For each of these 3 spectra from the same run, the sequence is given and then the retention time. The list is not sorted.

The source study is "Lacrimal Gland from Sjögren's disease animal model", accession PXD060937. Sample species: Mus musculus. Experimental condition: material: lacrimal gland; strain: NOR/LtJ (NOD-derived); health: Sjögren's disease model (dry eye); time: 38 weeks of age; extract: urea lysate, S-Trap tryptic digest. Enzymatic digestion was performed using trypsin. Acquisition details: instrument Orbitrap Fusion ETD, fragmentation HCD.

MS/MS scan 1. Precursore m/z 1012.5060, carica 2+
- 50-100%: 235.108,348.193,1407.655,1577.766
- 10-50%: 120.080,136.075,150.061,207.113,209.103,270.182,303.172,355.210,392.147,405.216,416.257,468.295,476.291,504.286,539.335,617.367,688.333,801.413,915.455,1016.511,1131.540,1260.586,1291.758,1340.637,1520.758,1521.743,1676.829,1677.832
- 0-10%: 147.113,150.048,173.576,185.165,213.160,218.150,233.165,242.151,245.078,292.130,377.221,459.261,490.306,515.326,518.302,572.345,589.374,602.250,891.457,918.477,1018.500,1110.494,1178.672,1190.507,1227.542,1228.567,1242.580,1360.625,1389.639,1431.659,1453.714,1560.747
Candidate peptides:
1. AYLVGLFEDTNLC[+45.9877]AIHAK (99%)
Identified fragments:
120.080 → imm F
136.075 → imm Y
147.113 → y1
185.165 → LV-CO internal
207.113 → a2
209.103 → HA internal
213.160 → LV internal
218.150 → y2
235.108 → b2
245.078 → ED internal
270.182 → LVG internal
348.193 → b3
355.210 → y3
392.147 → FED internal
468.295 → y4
476.291 → a5
504.286 → b5
539.335 → y5
589.374 → a6
617.367 → b6
688.333 → y6
801.413 → y7
915.455 → y8
1016.511 → y9
1131.540 → y10
1242.580 → y11-H2O
1260.586 → y11
1389.639 → y12-H2O
1407.655 → y12
1520.758 → y13
1560.747 → y14-NH3
1577.766 → y14
1676.829 → y15
1677.832 → y15 M+1
Retention time: 114.9 min

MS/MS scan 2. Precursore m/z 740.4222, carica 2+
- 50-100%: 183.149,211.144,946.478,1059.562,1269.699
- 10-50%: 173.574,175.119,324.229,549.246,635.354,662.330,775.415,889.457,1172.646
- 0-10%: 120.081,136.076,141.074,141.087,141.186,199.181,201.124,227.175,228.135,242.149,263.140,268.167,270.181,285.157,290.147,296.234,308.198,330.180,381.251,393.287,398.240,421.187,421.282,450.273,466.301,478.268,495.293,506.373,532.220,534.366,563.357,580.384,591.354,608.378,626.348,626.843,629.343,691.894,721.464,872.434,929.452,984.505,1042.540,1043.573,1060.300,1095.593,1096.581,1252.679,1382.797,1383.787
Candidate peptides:
1. PLPLLGNLLQMDR (99%)
Identified fragments:
175.119 → y1
183.149 → a2
199.181 → LL-CO internal
211.144 → b2
227.175 → LL internal
228.135 → NL internal
242.149 → LQ internal
285.157 → LGN internal
290.147 → y2
308.198 → b3
324.229 → LPL internal
381.251 → PLLG internal
393.287 → a4
398.240 → LLGN internal
421.187 → y3
421.282 → b4
495.293 → PLLGN internal
506.373 → a5
532.220 → y4-NH3
534.366 → b5
549.246 → y4
608.378 → PLLGNL internal
626.348 → y11-H2O++
626.843 → y11-NH3++
635.354 → y11++
662.330 → y5
691.894 → y12++
775.415 → y6
872.434 → y7-NH3
889.457 → y7
929.452 → y8-NH3
946.478 → y8
1042.540 → y9-NH3
1059.562 → y9
1172.646 → y10
1252.679 → y11-NH3
1269.699 → y11
1382.797 → y12
Retention time: 87.9 min

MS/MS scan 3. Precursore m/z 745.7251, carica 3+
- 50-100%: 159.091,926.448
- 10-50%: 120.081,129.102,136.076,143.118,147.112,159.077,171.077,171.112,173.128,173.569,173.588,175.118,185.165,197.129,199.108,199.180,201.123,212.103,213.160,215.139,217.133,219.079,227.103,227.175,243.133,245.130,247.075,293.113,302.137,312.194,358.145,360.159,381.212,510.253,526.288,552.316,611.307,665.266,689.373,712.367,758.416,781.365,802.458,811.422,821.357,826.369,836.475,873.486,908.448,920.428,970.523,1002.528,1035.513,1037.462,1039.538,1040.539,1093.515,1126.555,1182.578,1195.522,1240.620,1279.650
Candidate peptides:
1. AVWPTLVDINSLDSLTEAYK (99%)
Identified fragments:
129.102 → y1-H2O
136.076 → imm Y
143.118 → a2
147.112 → y1
159.091 → imm W
171.112 → b2
312.194 → PTL internal
381.212 → y3
510.253 → y4
526.288 → PTLVD internal
611.307 → y5
811.422 → y7
908.448 → y8-H2O
926.448 → y8
1039.538 → y9
1040.539 → y9 M+1
1126.555 → y10
1240.620 → y11
Retention time: 97.0 min